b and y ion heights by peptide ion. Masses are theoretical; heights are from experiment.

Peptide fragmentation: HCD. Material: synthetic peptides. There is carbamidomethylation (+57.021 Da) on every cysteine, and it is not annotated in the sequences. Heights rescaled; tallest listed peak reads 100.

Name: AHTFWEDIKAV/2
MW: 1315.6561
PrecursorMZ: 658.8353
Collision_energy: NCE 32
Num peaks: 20
118.086 5 y1
189.123 10 y2
209.103 100 b2
310.151 31 b3
317.218 28 y3
430.302 11 y4
444.188 1 b7++
457.219 8 b4
545.329 3 y5
564.777 3 b9++
600.296 6 b10++
623.317 4 y10++
643.299 7 b5
674.372 3 y6
772.341 6 b6
860.451 3 y7
887.368 29 b7
1000.452 16 b8
1007.520 4 y8
1108.567 9 y9

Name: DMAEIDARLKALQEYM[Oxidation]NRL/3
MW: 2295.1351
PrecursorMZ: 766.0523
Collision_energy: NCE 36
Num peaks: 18
132.102 12 y1
247.075 100 b2
288.203 3 y2
318.112 47 b3
402.246 8 y3
447.154 23 b4
549.281 7 y4
607.814 10 b11++
712.345 19 y5
811.446 48 y13++
841.387 23 y6
868.959 28 y14++
925.501 31 y15++
969.446 20 y7
990.023 30 y16++
1025.541 44 y17++
1153.567 6 y9
1281.662 5 y10

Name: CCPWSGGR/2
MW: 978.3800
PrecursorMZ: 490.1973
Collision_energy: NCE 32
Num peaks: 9
175.119 3 y1
289.162 4 y3
321.069 12 b2
330.167 12 y6++
376.194 14 y4
410.182 3 y7++
562.273 13 y5
659.326 100 y6
819.357 2 y7

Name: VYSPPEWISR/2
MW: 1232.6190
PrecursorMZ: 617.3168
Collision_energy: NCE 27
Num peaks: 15
175.119 6 y1
262.151 2 y2
263.139 23 b2
350.171 10 b3
375.235 3 y3
394.208 12 y6++
442.735 100 y7++
486.251 21 y8++
561.314 3 y4
690.357 6 y5
787.410 46 y6
884.462 44 y7
971.495 70 y8
972.483 27 b8
1134.558 5 y9

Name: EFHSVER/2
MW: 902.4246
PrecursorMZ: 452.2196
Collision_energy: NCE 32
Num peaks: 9
175.119 21 y1
304.162 7 y2
314.164 77 y5++
387.698 10 y6++
403.230 17 y3
414.177 8 b3
490.262 100 y4
627.321 36 y5
774.389 2 y6

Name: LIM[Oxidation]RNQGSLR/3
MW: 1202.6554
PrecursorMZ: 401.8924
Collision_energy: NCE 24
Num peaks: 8
175.119 2 y1
227.175 5 b2
375.235 2 y3
415.733 7 y7++
432.257 9 y4
489.251 100 y8++
545.793 42 y9++
560.315 1 y5

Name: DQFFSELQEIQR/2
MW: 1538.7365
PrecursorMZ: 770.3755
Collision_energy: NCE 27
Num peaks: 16
175.119 15 y1
244.093 88 b2
303.178 17 y2
391.161 44 b3
416.262 11 y3
538.230 6 b4
545.304 17 y4
575.299 5 y9++
648.833 7 y10++
673.363 37 y5
786.447 30 y6
867.388 5 b7
915.489 28 y7
1002.521 100 y8
1149.590 64 y9
1296.658 42 y10

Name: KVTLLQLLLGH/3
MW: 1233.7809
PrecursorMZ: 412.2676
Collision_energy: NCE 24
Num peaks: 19
156.077 40 y1
213.098 59 y2
220.137 14 y4++
228.171 3 b2
276.679 10 y5++
278.197 11 b5++
326.182 79 y3
329.218 5 b3
340.708 6 y6++
342.226 24 b6++
398.768 6 b7++
439.266 95 y4
442.302 100 b4
552.350 98 y5
555.386 75 b5
680.409 13 y6
683.445 60 b6
796.529 22 b7
909.613 2 b8